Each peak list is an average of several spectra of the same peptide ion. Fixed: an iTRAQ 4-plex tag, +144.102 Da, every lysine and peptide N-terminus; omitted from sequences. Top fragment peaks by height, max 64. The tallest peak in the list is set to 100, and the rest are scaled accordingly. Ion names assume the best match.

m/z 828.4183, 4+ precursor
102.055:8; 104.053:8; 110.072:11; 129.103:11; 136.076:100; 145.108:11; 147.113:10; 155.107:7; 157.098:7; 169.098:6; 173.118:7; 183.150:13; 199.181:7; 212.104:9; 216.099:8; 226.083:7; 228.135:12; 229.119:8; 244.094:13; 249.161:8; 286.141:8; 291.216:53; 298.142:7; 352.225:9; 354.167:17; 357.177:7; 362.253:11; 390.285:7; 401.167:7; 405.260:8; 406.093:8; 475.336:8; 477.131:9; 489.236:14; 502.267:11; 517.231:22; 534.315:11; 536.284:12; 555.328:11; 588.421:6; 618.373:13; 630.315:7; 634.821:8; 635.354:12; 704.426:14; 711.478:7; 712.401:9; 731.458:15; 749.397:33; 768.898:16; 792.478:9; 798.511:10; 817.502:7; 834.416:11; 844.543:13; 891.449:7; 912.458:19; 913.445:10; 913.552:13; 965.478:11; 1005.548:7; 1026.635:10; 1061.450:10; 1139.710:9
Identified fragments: 291.216 y(1) +K, 405.260 y(2) +N, 965.478 y(13)(2+), 536.284 b(3) +IYD, 635.354 b(4) +V, 749.397 b(5) +N, 912.458 b(6) +Y, 891.449 y(12)-NH3(2+), 357.177 INE internal, 102.055 imm. E, 104.053 imm. M, 136.076 imm. Y, 145.108 tag ion
Proposed peptides:
#1 IYDVNYINELMQNLEESKYEENK (90%)
Mods: only the fixed ones; Molecular formula: C138[13C]9H228N33[15N]3O48S; Intensity explained: 36%; Order taken from the database: I1-D3, I7-L10, M11-E21

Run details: organism=Plasmodium falciparum. Ion dissociation was performed by HCD.